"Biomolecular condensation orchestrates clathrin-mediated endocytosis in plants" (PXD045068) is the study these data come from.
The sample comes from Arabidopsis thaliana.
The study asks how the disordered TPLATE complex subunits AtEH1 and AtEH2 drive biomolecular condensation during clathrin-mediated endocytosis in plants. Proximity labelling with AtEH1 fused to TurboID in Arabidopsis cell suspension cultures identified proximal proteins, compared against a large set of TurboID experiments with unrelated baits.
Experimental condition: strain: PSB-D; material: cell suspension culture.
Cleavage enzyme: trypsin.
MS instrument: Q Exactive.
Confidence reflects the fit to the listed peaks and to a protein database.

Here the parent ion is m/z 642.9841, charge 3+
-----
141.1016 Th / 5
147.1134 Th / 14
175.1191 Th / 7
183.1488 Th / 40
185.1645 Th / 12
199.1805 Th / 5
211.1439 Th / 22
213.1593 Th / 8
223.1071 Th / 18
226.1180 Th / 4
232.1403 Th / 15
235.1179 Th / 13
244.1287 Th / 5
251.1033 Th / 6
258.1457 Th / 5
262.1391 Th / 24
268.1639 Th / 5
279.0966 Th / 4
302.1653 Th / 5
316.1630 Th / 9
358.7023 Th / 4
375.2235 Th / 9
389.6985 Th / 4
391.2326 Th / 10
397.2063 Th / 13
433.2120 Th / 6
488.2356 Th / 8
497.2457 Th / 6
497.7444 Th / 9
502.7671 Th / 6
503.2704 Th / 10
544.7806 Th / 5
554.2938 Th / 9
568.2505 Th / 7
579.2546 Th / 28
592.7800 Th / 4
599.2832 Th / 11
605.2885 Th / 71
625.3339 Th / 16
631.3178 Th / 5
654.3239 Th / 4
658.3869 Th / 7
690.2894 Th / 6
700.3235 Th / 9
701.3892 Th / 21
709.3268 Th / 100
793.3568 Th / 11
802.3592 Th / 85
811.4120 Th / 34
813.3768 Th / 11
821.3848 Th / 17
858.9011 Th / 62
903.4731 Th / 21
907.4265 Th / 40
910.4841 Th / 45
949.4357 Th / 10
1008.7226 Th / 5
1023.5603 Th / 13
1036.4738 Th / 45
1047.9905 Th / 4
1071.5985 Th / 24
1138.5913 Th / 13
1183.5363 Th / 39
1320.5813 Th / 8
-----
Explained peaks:
709.3268  y12++
802.3592  y14++
605.2885  y16+++
858.9011  y15++
1036.4738  y9
183.1488  a2
907.4265  y16++
1183.5363  y10
579.2546  y5
211.1439  b2
821.3848  y7
232.1403  y2
397.2063  int. PIGE
235.1179  int. PH
793.3568  y14-H2O++
949.4357  y8
700.3235  y12-H2O++
1320.5813  y11
175.1191  y1
690.2894  y6-H2O
544.7806  b10-H2O++
268.1639  int. PIG
631.3178  int. PIGEPH
First choice: IPIGEPHFSQLESMEGR, probability 99%
Modifications: none
Precursor mass error: -0.0 ppm
Backbone bonds with an ion: 12 of 16
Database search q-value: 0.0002
Neutral mass: 1925.930 Da
Stretches of unproven order: G4-E5, L11-E12, S13-E15